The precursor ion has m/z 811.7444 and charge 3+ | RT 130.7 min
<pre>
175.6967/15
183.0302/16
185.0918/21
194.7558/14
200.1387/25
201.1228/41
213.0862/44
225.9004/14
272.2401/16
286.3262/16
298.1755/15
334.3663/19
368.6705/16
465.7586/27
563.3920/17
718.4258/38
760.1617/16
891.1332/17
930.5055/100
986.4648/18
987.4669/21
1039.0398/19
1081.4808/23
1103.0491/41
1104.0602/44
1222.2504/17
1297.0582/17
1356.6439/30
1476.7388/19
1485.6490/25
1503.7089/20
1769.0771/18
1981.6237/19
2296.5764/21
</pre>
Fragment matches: 718.43 (y6+); 930.51 (y8+); 465.76 (y8++); 1103.05 (y19++); 1356.64 (b12+); 1503.71 (b13+); 201.12 (a2+)
Match: VEEMLSRPEEVGFPDLVTVMR
Posterior probability: 60%

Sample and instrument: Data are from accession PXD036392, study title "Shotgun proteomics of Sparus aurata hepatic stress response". Organism: Sparus aurata. Recorded for this sample: material: liver; trial: overcrowding; time: 54 days. Protease: trypsin. The instrument in this experiment was Q Exactive.